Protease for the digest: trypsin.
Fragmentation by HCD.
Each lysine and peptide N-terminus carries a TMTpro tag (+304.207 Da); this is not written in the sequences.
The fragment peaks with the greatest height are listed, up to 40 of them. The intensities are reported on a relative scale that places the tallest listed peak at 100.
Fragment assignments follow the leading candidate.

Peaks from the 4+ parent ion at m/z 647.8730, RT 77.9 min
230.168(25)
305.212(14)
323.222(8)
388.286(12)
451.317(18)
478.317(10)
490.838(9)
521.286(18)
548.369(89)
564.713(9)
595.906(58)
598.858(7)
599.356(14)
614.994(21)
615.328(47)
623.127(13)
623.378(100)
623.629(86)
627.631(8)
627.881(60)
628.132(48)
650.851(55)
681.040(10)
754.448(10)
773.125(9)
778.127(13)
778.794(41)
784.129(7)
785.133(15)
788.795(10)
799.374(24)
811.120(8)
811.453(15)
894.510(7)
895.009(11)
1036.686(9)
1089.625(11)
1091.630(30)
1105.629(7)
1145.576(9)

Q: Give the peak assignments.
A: 451.317 (y1 +K), 548.369 (y2 +P), 490.838 (y3²⁺ +K), 595.906 (y5²⁺ +PL), 521.286 (b2 +TD), 799.374 (b4 +YD), 681.040 (b9³⁺), 650.851 (b6-H3PO4²⁺), 623.378 (precursor-H3PO4⁴⁺), 305.212 (tag ion), 623.629 (precursor-H3PO4⁴⁺ 13C)

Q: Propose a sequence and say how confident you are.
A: {"TDYDKS[Phospho]PLKPK": "99%"}

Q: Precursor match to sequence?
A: m/z calculated: 647.8765. Resulting error: -5.4 ppm.

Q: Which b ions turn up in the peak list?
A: b2, b4 and b9.

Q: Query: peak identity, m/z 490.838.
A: For m/z 490.838, the assignment is y3²⁺: the last 3 residues (KPK), charge 2+.